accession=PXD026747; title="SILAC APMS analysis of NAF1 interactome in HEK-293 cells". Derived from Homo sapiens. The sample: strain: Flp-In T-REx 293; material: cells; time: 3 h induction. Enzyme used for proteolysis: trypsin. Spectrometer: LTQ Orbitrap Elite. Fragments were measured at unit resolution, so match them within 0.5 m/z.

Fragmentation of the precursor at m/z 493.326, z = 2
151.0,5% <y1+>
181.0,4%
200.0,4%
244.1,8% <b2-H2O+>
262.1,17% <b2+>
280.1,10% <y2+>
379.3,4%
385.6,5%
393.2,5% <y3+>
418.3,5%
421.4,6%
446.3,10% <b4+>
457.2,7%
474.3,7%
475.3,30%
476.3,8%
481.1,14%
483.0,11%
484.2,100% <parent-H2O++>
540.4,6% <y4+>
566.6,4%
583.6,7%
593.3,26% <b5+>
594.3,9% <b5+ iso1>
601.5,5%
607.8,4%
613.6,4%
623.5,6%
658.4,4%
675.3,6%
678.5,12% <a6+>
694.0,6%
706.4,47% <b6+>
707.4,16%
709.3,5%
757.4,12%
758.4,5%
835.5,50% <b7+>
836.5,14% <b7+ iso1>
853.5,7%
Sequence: R[Label:13C(6)]VAIFIEK[Label:2H(4)] (99%)
Mods: a heavy SILAC label on R1 and a SILAC label on K8; Elemental formula: C40[13C]6H74[2H]4N12O11; Theoretical neutral mass: 984.6365 Da; Explained intensity: 62%; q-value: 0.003; Taxon: Homo sapiens; Order taken from the database: R1-V2, A3-I4